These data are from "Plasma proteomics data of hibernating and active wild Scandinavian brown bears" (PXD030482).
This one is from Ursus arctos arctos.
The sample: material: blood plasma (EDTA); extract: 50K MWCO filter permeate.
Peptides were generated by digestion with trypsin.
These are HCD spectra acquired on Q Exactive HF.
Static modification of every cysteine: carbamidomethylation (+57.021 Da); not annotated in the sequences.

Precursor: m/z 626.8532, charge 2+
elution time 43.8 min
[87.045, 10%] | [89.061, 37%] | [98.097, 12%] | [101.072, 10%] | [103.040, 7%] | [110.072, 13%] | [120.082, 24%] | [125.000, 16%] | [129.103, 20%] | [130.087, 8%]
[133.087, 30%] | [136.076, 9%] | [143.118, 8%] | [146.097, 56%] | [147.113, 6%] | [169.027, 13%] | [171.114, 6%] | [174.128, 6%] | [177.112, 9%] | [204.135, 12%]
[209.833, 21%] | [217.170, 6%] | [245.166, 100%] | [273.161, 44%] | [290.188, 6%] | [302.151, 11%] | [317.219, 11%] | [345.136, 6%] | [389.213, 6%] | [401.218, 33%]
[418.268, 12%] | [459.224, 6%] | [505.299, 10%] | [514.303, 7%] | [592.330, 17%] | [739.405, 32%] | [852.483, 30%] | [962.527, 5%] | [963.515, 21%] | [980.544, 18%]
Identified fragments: 147.113: y1 +K, 204.135: y2 +G, 317.219: y3 +L, 418.268: y4 +T, 505.299: y5 +S, 592.330: y6 +S, 739.405: y7 +F, 852.483: y8 +L, 980.544: y9 +Q, 273.161: b2 +[+26.0157]-VF, 401.218: b3 +Q, 514.303: b4 +L, 129.103: y1-H2O, 130.087: y1-NH3, 962.527: y9-H2O, 963.515: y9-NH3, 98.097: a1, 245.166: a2, 143.118: LG-CO internal, 171.114: LG internal, 101.072: imm. Q, 120.082: imm. F
Leading candidate: [+26.0157]-VFQLFSSTLGK, probability 65%
Precursor neutral mass: 1251.692 Da